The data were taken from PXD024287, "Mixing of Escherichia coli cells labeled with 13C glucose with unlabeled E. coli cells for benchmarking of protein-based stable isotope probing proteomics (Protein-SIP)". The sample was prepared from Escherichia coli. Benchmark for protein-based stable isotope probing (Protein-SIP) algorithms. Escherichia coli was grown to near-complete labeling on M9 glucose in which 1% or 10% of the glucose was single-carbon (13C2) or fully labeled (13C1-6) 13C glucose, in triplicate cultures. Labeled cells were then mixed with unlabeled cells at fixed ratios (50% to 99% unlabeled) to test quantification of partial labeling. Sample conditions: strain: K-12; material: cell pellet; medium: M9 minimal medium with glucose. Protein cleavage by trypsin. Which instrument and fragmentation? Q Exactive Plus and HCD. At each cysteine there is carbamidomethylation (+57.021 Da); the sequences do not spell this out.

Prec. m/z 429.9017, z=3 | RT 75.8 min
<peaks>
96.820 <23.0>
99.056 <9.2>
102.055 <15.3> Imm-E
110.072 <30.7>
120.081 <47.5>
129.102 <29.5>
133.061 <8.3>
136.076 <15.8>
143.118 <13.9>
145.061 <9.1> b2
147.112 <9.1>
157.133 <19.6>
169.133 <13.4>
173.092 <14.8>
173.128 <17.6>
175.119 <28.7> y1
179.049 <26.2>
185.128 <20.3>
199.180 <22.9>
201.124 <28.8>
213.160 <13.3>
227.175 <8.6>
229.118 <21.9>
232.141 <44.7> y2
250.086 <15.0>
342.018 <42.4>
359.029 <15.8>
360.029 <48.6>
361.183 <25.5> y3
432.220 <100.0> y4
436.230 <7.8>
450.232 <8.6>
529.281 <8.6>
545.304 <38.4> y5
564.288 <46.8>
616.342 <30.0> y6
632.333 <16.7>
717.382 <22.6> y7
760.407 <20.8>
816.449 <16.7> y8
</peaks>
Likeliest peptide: GSDLVVTAIAEGR 0.99
Modifications: none
Calculated monoisotopic mass: 1286.6830 Da
Precursor error: +0.2 ppm
Explained intensity: 35%
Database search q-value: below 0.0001
Source protein: Glutamate synthase [NADPH] small chain (gltD, P09832)
Residues: 448-460
Organism: Escherichia coli
Neutral mass: 1286.683 Da
Residues whose order the peaks leave open: G1-S2, D3-V5